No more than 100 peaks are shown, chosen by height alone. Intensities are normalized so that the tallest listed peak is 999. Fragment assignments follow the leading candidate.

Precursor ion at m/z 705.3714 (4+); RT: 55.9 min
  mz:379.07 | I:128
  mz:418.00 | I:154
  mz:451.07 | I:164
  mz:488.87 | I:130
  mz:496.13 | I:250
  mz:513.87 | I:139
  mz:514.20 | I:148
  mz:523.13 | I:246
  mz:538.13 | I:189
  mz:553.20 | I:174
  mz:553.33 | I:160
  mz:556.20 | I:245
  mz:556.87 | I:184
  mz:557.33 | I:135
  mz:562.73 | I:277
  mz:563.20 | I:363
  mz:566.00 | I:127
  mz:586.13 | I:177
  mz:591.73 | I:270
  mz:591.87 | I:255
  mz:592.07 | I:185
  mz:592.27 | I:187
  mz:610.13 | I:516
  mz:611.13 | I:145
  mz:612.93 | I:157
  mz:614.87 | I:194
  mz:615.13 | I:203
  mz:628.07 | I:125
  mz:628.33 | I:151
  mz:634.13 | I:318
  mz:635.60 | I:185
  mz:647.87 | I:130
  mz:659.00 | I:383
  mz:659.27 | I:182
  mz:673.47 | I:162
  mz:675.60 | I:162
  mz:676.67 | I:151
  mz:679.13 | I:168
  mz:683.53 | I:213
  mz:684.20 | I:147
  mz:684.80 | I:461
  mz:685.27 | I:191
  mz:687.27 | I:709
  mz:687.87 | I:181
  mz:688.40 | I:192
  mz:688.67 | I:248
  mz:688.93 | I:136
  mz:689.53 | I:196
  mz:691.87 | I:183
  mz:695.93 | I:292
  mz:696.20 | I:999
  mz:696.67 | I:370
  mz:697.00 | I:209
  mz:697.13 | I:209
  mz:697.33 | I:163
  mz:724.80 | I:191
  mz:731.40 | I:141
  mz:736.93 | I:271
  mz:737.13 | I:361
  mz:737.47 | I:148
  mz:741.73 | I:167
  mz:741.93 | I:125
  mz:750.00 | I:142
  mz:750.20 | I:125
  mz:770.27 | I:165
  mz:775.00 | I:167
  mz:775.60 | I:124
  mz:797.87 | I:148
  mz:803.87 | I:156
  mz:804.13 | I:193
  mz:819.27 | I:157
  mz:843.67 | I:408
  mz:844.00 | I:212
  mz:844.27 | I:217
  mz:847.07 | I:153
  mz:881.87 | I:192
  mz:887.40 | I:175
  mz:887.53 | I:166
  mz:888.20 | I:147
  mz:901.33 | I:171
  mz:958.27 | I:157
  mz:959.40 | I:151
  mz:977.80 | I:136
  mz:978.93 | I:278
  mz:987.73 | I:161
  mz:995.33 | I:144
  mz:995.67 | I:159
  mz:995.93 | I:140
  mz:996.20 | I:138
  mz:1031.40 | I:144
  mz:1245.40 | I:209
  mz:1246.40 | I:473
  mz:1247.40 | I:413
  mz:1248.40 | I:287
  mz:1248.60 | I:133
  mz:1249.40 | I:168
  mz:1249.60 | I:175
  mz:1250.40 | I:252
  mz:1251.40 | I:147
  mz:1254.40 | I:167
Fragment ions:
496.13 y4
553.20 y5
610.13 y6
844.27 y8
901.33 y9
958.27 y10
592.27 b3
684.80 b8++
741.93 b10++
843.67 b12++
887.40 b13++
679.13 b4 or y7-H2O
611.13 y6 isotope
Assignment: [+304.2071]-ISSSK[+304.2071]GSLGGGFSSGGFSGGSFSR
Probability: 99%
Mods: a TMTpro tag on the N-terminus and a TMTpro tag on K5
Precursor error: +0.8 ppm
Intensity explained: 15%
Source protein: Keratin, type I cytoskeletal 10 (KRT10, P13645)
Location: 36-59
Observed mass: 2817.456 Da
Order taken from the database: I1-S3, S4-L8, G11-F12, F17-S18, S21-R24

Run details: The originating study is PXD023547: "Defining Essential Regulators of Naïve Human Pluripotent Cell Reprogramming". Species: Homo sapiens. Recorded for this sample: material: pluripotent stem cell chromatin; extract: anti-PCGF3+5 chromatin immunoprecipitation (RIME). Digestion was done with trypsin. Run on Orbitrap Fusion Lumos, fragmented with CID. MS2 resolution: low (0.5 m/z tolerance).